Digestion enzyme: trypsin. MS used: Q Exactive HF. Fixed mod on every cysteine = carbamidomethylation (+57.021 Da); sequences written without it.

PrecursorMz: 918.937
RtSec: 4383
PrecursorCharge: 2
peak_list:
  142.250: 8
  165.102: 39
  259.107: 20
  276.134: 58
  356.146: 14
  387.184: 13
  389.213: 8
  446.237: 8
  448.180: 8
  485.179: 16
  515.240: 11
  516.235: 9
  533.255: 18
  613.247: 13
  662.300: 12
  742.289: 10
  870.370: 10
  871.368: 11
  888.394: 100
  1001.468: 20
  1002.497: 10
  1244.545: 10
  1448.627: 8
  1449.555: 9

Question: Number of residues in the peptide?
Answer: The peptide is 15 residues long.

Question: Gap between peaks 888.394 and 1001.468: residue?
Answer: The step is 113.074; leucine or isoleucine (L/I) has residue mass 113.084 and matches it.

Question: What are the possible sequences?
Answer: FQLGFNELPEEEQEK
Assignment confidence: confident, 99%
Other contenders: -

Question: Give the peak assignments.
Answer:
533.255,y4
662.300,y5 +E
888.394,y7 +PE
1001.468,y8 +L
1244.545,y10 +NE
1448.627,y12 +GF
276.134,b2 +FQ
389.213,b3 +L
446.237,b4 +G
387.184,y3-17
515.240,y4-18
516.235,y4-17
870.370,y7-18
871.368,y7-17
259.107,b2-17
356.146,internal-PEE
448.180,internal-GFNE
613.247,internal-PEEEQ
742.289,internal-PEEEQE

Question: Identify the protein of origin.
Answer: Ribonucleoside-diphosphate reductase subunit beta (nrdF, A0A0H2ZQ78, Streptococcus pneumoniae), residues 202 to 216.

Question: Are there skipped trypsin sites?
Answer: The peptide contains none.

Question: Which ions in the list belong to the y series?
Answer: y4, y5, y7, y8, y10 and y12.